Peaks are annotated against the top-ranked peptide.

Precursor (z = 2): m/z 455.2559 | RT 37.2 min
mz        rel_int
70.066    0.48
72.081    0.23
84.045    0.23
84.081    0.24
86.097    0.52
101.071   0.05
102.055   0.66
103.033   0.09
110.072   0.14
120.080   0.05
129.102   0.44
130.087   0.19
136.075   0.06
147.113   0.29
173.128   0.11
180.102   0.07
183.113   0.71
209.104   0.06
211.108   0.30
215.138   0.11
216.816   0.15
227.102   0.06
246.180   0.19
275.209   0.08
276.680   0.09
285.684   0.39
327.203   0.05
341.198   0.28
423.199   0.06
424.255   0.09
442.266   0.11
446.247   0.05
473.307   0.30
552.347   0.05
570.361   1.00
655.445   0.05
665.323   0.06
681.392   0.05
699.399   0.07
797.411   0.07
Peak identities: 70.066 -> Imm-P, 72.081 -> Imm-V, 84.045 -> a1, 84.081 -> Imm-K-NH3, 101.071 -> Imm-Q, 102.055 -> Imm-E, 129.102 -> y1-H2O, 130.087 -> y1-NH3, 147.113 -> y1, 183.113 -> a2, 211.108 -> b2, 227.102 -> int(EP), 275.209 -> y2, 276.680 -> y5-H2O^2+, 285.684 -> y5^2+, 327.203 -> int(PTK), 341.198 -> y6-H2O^2+, 424.255 -> int(PPTK), 446.247 -> parent-H2O^2+, 473.307 -> y4, 552.347 -> y5-H2O, 570.361 -> y5, 681.392 -> y6-H2O, 699.399 -> y6
Peptide: (pyro)-QVEPPTKK, very high, 99%
Modified residues: cyclisation to pyroglutamate on the N-terminus; Chemical formula: C41H68N10O13; Calculated monoisotopic mass: 908.4967 Da; Error: +0.6 ppm; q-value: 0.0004; Species: Mus musculus; Measured neutral mass: 908.497 Da; Stretches of unproven order: Q1-V2, P5-T6

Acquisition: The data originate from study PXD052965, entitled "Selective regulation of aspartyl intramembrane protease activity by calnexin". The sample is from Mus musculus. Sample details: material: testis; treatment: immunoprecipitation with anti-SPPL2c beads; extract: 0.5% DDM lysate, on-bead tryptic digest. Proteolysis: trypsin. Analysis was carried out on Q Exactive HF.